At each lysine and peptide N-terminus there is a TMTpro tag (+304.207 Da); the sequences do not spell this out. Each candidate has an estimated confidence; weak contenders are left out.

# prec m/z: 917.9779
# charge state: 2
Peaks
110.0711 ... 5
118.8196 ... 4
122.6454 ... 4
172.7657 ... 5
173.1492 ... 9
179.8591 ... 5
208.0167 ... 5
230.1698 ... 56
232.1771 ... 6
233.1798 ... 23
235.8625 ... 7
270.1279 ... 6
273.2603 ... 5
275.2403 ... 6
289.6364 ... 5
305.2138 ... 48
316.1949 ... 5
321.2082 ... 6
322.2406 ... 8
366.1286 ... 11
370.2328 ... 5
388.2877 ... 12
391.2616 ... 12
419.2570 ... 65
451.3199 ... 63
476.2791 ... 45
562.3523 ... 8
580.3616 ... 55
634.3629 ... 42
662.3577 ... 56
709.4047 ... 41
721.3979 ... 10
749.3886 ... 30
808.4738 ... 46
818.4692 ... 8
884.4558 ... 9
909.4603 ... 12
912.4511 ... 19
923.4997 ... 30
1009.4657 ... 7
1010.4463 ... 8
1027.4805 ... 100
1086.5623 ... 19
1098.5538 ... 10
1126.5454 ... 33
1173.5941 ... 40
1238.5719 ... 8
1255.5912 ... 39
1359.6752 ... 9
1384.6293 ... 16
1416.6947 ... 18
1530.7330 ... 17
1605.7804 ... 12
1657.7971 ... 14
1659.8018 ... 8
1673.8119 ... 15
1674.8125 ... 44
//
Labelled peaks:
y1 +K: 451.32
y2 +E: 580.36
y3 +E: 709.40
y4 +V: 808.47
y5 +D: 923.50
y6 +Y: 1086.56
y7 +S: 1173.59
y8 +W: 1359.68
y9 +G: 1416.69
b1 +N: 419.26
b2 +G: 476.28
b3 +W: 662.36
b4 +S: 749.39
b5 +Y: 912.45
b6 +D: 1027.48
b7 +V: 1126.55
b8 +E: 1255.59
b9 +E: 1384.63
y2-H2O: 562.35
b6-H2O: 1009.47
b6-NH3: 1010.45
b8-NH3: 1238.57
a1: 391.26
a3: 634.36
a4: 721.40
a5: 884.46
a7: 1098.55
prec-NH3 2+: 909.46
internal SYD: 366.13
cleaved tag: 305.21
Ranking:
1. NGWSYDVEEK - confident
PTMs: only the fixed ones
Monoisotopic mass: 1833.9394 Da
Mass error: +1.0 ppm
Backbone bonds with an ion: 9 of 9
Protein match: NADH dehydrogenase [ubiquinone] iron-sulfur protein 4, mitochondrial (Ndufs4, Q9CXZ1)
Taxon: Mus musculus
Order taken from the database: none

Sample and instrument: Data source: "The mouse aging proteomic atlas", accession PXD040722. Taxonomy: Mus musculus. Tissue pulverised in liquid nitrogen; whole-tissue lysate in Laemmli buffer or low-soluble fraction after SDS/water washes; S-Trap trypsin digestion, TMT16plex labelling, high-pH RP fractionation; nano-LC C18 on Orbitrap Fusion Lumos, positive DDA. Peptides were generated by digestion with trypsin. Acquisition was done on Orbitrap Fusion Lumos.